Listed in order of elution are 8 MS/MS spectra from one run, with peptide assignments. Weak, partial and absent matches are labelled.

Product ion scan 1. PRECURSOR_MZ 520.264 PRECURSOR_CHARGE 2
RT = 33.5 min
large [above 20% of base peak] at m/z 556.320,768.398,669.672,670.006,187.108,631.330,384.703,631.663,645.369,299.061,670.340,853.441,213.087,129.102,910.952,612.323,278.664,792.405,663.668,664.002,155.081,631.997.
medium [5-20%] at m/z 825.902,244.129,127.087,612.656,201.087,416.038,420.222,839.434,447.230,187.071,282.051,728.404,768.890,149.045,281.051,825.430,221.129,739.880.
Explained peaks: y6 = 556.320, y6 2+ = 278.664, y8 +PD = 768.398, y8 2+ = 384.703, y9 +A = 839.434, y9 2+ = 420.222, b2 +EA = 201.087, y10-NH3 2+ = 447.230, a3 = 244.129
Potential peptides:
  EAAPDPAGVGR (likely, 65%)
Measured neutral mass: 1038.513 Da

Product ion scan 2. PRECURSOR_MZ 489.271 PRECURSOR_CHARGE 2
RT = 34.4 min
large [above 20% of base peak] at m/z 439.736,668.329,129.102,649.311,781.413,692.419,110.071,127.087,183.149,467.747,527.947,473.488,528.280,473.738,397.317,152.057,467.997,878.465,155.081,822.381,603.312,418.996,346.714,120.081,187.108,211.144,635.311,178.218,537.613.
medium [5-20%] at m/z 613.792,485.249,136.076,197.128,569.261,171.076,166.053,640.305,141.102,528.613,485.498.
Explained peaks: y1 +M(+15.99) = 166.053, y5 = 569.261, y6 +V = 668.329, y7 +I = 781.413, y8 +P = 878.465, y8 2+ = 439.736, b2 +VP = 197.128
Potential peptides:
  VPIVKTSSM(+15.99) (very likely, 95%)
Intensity explained: 25%
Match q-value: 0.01
Measured neutral mass: 976.527 Da

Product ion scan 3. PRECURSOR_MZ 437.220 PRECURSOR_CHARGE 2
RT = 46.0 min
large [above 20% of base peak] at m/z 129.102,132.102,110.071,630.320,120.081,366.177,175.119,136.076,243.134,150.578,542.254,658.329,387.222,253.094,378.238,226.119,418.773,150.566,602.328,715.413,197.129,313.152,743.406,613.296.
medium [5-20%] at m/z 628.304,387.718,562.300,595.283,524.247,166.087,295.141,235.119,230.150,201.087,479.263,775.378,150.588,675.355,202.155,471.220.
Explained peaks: y1 +L = 132.102, b3 +SPQ = 313.152, b5 +SA = 471.220, b6 +A = 542.254, b7 +A = 613.296, y2-H2O = 243.134, b3-H2O = 295.141, b6-H2O = 524.247, b7-H2O = 595.283
Potential peptides:
  SPQSAAAEL (very likely, 90%)
Intensity explained: 22%
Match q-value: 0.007
Measured neutral mass: 872.425 Da

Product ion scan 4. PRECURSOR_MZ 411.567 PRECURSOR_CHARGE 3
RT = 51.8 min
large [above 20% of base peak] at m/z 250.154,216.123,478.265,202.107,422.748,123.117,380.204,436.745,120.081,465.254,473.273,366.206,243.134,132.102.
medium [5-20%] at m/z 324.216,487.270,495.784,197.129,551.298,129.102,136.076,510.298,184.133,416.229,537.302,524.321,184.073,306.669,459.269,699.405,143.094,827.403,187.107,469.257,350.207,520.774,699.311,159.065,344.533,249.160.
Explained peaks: y1 +L = 132.102, b5 2+ = 306.669, b6 2+ +F = 380.204, b7 2+ +L = 436.745, b8 2+ +T = 487.270, b9 2+ +Q = 551.298, y2-NH3 = 243.134, b8-H2O 2+ = 478.265, F immonium = 120.081
Potential peptides:
  RNGRQFLTQL (very likely, 95%)
Intensity explained: 26%
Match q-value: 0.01
Measured neutral mass: 1231.679 Da

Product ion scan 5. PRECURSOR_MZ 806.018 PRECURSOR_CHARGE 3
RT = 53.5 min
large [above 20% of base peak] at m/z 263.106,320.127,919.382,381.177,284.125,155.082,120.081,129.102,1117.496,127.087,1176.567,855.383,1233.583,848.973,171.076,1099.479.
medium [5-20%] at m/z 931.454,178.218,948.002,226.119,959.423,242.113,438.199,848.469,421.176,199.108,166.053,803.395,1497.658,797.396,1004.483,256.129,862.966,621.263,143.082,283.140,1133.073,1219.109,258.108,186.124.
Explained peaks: no assignments
Potential peptides: unidentified
Measured neutral mass: 2415.032 Da

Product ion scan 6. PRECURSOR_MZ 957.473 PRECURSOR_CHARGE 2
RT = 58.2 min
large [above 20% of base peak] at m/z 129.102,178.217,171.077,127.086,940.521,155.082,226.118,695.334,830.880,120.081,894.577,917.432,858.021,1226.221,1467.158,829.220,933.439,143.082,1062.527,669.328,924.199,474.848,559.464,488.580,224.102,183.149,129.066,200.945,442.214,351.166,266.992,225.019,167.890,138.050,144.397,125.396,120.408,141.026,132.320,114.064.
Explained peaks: no assignments
Potential peptides: unknown
Measured neutral mass: 1912.931 Da

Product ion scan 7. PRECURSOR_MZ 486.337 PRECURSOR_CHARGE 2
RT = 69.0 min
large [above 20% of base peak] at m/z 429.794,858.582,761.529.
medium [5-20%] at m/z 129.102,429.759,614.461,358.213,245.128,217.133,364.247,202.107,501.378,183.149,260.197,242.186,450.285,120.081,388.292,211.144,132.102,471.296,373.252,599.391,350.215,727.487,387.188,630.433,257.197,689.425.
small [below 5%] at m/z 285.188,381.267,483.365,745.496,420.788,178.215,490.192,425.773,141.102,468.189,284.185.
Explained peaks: y1 +L = 132.102, y2 +K = 260.197, y3 +K = 388.292, y4 +L = 501.378, y5 +L = 614.461, y6 +F = 761.529, y6 2+ = 381.267, y7 +P = 858.582, y7 2+ = 429.794, b2 +IP = 211.144, b3 +F = 358.213, b4 +L = 471.296, b7 2+ +LKK = 420.788, y2-H2O = 242.186, y4-H2O = 483.365, a2 = 183.149, internal-PF-CO = 217.133, internal-PF = 245.128, internal-KK = 257.197, internal-PFLLK = 599.391, internal-PFLLKK = 727.487, F immonium = 120.081
Potential peptides:
  IPFLLKKL (near certain, 98%)
Intensity explained: 72%
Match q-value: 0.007
Measured neutral mass: 970.659 Da

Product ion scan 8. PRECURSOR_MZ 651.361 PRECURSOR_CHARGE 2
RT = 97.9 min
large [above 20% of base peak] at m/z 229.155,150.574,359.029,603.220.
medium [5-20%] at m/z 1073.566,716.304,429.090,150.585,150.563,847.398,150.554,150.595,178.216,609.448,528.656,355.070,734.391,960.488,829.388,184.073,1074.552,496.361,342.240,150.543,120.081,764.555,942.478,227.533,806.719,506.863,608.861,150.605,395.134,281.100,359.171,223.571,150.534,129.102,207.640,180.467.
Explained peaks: no assignments
Potential peptides: no peptide assigned
Measured neutral mass: 1300.707 Da

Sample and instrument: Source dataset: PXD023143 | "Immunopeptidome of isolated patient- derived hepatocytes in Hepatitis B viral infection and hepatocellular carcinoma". The sample is from Homo sapiens. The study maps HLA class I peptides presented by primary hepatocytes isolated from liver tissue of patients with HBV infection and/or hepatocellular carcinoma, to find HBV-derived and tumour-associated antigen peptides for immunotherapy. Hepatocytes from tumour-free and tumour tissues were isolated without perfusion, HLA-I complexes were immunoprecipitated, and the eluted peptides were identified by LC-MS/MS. Conditions of this sample: extract: HLA-I bound peptides (immunoprecipitation). Prep note: protease digestion skipped. Tandem mass spectra were obtained on Orbitrap Fusion Lumos by means of HCD fragmentation.